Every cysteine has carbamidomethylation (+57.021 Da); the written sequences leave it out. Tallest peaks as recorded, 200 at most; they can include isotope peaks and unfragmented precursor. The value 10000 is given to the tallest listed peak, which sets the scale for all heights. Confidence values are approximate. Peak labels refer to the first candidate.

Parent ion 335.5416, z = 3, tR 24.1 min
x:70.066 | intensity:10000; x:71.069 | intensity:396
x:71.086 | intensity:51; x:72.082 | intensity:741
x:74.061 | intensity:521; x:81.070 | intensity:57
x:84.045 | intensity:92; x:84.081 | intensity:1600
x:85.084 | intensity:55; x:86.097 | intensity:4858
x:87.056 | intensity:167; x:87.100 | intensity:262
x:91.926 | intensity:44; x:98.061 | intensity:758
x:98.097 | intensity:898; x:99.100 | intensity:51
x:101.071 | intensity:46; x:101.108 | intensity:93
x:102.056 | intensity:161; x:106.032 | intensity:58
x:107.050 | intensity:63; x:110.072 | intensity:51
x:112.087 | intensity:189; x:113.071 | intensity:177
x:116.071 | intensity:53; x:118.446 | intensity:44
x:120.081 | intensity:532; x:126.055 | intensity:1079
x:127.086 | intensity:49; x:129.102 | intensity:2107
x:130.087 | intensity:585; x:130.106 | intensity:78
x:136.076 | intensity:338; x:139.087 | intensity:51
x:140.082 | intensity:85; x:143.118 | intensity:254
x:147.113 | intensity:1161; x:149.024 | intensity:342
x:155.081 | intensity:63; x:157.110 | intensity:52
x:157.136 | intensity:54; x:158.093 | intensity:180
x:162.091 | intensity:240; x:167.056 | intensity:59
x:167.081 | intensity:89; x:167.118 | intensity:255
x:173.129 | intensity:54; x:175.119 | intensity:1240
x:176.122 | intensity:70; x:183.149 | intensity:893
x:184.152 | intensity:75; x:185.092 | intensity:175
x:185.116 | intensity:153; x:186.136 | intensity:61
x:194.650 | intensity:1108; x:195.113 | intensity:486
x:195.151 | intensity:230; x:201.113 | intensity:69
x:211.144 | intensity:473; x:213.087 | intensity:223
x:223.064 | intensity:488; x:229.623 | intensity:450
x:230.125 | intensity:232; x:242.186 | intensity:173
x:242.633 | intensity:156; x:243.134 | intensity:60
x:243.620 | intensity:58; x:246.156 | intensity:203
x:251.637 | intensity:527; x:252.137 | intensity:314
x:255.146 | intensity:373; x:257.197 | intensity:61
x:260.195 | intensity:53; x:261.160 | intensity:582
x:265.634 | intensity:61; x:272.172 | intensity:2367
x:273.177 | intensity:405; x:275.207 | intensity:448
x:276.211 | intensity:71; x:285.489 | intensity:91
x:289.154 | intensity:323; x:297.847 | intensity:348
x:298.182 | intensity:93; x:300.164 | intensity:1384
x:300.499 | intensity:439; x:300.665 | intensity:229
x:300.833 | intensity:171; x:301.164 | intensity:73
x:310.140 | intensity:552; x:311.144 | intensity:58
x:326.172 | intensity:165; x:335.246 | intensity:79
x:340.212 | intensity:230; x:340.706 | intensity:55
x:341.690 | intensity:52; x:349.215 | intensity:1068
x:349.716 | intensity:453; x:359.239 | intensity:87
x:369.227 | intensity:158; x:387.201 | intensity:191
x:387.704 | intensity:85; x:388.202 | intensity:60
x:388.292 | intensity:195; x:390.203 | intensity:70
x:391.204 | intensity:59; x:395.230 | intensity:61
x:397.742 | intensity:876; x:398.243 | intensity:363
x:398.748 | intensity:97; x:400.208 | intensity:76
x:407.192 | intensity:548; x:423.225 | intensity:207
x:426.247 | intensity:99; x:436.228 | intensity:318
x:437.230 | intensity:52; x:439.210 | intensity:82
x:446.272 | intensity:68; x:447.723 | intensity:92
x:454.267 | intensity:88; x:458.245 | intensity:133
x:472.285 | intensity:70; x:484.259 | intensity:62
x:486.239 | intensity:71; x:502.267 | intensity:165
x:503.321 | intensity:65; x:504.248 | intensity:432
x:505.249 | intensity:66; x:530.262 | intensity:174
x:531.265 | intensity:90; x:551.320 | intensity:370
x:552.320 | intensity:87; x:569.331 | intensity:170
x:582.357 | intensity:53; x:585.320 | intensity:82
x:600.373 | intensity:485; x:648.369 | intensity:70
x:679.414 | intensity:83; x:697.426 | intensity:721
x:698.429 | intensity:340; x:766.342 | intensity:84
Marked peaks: 147.113 [y_1 +K], 74.061 [y_1(2+)], 275.207 [y_2 +K], 388.292 [y_3 +I], 194.650 [y_3(2+)], 503.321 [y_4 +D], 600.373 [y_5 +P], 697.426 [y_6 +P], 349.215 [y_6(2+)], 397.742 [y_7(2+) +P], 446.272 [y_8(2+) +P], 297.847 [y_8(3+)], 211.144 [b_2 +LP], 129.102 [y_1-H2O], 130.087 [y_1-NH3], 257.197 [y_2-H2O], 186.136 [y_3-NH3(2+)], 582.357 [y_5-H2O], 679.414 [y_6-H2O], 340.212 [y_6-H2O(2+)], 340.706 [y_6-NH3(2+)], 183.149 [a_2], 167.118 [internal PP-CO], 185.092 [internal PD-CO], 195.113 [internal PP], 213.087 [internal PD], 242.186 [internal IK], 310.140 [internal PPD], 326.172 [internal PDI], 407.192 [internal PPPD], 423.225 [internal PPDI], 454.267 [internal PDIK], 504.248 [internal PPPPD], 551.320 [internal PPDIK], 648.369 [internal PPPDIK], 70.066 [imm(P)], 84.081 [imm(K-NH3)], 86.097 [imm(L/I)], 101.108 [imm(K)], 71.069 [imm(P) 13C], 85.084 [imm(K-NH3) 13C], 87.100 [imm(L/I) 13C], 130.106 [y_1-H2O 13C], 184.152 [a_2 13C], 195.151 [y_3(2+) 13C], 276.211 [y_2 13C], 298.182 [y_8(3+) 13C], 311.144 [internal PPD 13C], 349.716 [y_6(2+) 13C], 398.243 [y_7(2+) 13C], 398.748 [y_7(2+) 13C2], 505.249 [internal PPPPD 13C], 552.320 [internal PPDIK 13C], 698.429 [y_6 13C]
Sequences that fit:
* LPPPPDIKK - very strong, 99%
Modified residues: none
Elemental formula: C48H81N11O12
Precursor error: -3.6 ppm
Intensity explained: 63%
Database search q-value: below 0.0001
Protein's organism: Homo sapiens
Observed mass: 1003.603 Da
Residues whose order the peaks leave open: none

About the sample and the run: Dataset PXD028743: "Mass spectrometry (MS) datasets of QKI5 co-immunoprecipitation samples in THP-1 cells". Species of origin: Homo sapiens. Recorded for this sample: strain: THP-1; material: nuclear lysate; treatment: anti-QKI5 immunoprecipitation. Digested with trypsin. Instrument: Q Exactive, HCD.